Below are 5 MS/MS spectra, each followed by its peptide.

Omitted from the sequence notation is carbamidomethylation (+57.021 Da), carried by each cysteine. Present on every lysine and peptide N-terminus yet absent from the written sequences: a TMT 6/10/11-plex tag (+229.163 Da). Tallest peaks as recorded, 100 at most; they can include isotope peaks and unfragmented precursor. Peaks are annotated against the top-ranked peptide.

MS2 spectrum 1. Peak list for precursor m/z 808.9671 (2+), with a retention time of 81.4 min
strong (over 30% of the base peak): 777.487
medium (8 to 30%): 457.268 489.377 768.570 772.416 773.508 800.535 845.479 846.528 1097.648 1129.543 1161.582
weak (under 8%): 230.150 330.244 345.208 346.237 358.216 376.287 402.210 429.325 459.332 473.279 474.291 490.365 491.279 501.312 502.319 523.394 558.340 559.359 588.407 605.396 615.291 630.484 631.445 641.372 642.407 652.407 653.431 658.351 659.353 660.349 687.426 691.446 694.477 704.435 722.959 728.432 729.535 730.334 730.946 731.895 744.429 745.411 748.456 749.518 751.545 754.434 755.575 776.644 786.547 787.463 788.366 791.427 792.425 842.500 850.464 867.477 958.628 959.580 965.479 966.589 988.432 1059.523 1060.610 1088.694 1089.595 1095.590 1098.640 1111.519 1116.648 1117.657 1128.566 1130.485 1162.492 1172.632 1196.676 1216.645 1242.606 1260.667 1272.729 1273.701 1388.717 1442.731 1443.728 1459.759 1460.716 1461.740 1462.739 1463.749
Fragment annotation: 376.287 [y_1]; 489.377 [y_2]; 691.446 [y_4]; 748.456 [y_5]; 845.479 [y_6]; 1116.648 [y_9]; 1272.729 [y_11]; 345.208 [b_1]; 402.210 [b_2]; 659.353 [b_5]; 772.416 [b_6]; 1128.566 [b_10]; 754.434 [b_6-H2O]; 473.279 [a_3]; 660.349 [b_5 isotope]
Suggested sequence: DGVGTLPGSDLK [very high, 99%]
Modifications: only the fixed ones; Precursor mass error: +0.6 ppm; Share of listed intensity explained: 17%; Stretches of unproven order: G4-T5, S9-D10

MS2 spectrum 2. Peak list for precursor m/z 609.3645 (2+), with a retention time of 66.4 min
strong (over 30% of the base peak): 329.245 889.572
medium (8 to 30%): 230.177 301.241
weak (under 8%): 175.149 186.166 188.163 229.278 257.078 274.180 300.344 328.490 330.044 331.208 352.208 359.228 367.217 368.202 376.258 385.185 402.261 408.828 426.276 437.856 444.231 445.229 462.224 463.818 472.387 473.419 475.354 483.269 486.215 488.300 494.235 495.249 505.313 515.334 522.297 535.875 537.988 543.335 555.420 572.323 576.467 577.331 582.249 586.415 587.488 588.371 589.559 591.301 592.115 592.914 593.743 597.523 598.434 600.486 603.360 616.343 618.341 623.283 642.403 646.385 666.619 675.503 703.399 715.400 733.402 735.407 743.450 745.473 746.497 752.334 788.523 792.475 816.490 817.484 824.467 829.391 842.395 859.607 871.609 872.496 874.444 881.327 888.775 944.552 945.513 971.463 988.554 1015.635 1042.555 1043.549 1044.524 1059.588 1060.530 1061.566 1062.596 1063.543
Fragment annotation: 515.334 [y_4]; 329.245 [b_1]; 646.385 [b_4]; 703.399 [b_5]; 816.490 [b_6]; 944.552 [b_7]; 230.177 [intact tag]; 817.484 [b_6 isotope]
Suggested sequence: VPGYGLQVR [very high, 99%]
Modifications: only the fixed ones; Precursor mass error: +1.1 ppm; Share of listed intensity explained: 25%; Stretches of unproven order: P2-Y4, V8-R9

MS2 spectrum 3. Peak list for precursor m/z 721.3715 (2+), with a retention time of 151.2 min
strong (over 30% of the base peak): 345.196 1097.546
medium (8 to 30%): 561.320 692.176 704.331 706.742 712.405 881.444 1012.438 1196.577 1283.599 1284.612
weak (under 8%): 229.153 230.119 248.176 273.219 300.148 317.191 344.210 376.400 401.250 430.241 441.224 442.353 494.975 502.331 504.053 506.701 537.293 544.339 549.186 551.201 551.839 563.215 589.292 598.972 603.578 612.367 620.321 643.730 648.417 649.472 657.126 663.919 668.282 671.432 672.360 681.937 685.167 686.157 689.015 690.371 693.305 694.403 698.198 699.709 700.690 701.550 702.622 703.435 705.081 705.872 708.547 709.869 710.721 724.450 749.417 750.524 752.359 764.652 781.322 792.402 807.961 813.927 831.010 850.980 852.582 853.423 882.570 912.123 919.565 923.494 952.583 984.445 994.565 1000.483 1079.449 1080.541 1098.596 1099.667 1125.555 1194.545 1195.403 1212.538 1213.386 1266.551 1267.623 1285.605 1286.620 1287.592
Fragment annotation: 317.191 [y_3]; 561.320 [y_5]; 690.371 [y_6]; 853.423 [y_7]; 1000.483 [y_8]; 1097.546 [y_9]; 345.196 [b_1]; 752.359 [b_4]; 881.444 [b_5]; 1012.438 [b_6]; 1125.555 [b_7]; 1196.577 [b_8]; 1267.623 [b_9]; 672.360 [y_6-H2O]; 1080.541 [y_9-NH3]; 668.282 [internal PFYEM]
Suggested sequence: DPFYEMLAAR [very high, 99%]
Modifications: only the fixed ones; Precursor mass error: +0.7 ppm; Share of listed intensity explained: 56%; Stretches of unproven order: none

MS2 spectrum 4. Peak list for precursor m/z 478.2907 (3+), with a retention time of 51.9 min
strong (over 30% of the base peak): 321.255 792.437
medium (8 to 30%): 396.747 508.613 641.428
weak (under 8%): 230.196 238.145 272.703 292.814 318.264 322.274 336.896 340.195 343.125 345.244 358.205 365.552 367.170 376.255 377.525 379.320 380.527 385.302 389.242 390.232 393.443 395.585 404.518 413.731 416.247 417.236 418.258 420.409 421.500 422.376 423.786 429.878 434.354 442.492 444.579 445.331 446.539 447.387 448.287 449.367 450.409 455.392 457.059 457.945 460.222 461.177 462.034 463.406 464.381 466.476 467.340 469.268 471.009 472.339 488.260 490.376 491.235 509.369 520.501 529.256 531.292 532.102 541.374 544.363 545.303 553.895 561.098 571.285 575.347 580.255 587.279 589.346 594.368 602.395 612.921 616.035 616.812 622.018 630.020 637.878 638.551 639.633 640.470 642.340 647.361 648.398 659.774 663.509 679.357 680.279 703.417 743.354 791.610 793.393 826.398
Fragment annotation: 544.363 [y_3]; 641.428 [y_4]; 679.357 [b_5]; 792.437 [b_6]
Suggested sequence: TGGAYIPPAK [high, 90%]
Modifications: only the fixed ones; Precursor mass error: +0.8 ppm; Share of listed intensity explained: 22%; Stretches of unproven order: T1-Y5, P8-K10

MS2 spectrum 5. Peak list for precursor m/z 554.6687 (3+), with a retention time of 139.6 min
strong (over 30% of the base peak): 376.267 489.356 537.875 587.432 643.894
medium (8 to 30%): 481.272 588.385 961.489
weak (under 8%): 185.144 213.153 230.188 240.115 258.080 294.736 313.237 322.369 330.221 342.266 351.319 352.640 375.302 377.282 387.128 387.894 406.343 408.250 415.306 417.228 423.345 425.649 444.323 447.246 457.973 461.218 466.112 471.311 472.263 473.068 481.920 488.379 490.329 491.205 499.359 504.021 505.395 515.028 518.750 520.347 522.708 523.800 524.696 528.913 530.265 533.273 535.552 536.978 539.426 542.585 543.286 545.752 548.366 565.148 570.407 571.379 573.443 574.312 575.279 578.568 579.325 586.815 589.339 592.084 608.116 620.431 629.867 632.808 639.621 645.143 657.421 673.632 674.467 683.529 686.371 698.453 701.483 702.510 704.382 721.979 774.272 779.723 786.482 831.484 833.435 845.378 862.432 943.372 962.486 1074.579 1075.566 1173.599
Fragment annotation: 376.267 [y_1]; 489.356 [y_2]; 704.382 [b_4]; 833.435 [b_5]; 961.489 [b_6]; 1074.579 [b_7]; 1173.599 [b_8]; 571.379 [y_3-NH3]; 471.311 [y_6-NH3++]; 686.371 [b_4-H2O]; 962.486 [b_6 isotope]; 1075.566 [b_7 isotope]
Suggested sequence: TIMEEQLVLK [very high, 99%]
Modifications: only the fixed ones; Precursor mass error: +0.2 ppm; Share of listed intensity explained: 27%; Stretches of unproven order: T1-E4

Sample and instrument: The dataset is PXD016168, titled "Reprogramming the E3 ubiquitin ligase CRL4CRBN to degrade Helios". Organism of origin: Homo sapiens. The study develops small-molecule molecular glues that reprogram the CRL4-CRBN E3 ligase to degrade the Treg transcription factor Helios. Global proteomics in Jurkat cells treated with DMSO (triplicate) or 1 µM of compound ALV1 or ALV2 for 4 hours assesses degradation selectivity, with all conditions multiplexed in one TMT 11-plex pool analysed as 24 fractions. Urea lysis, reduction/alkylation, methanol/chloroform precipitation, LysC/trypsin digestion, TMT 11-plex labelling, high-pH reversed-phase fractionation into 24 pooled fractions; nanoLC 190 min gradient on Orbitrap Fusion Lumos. Digestion protease: trypsin. For these measurements the instrument was Orbitrap Fusion Lumos and fragmentation was done by CID.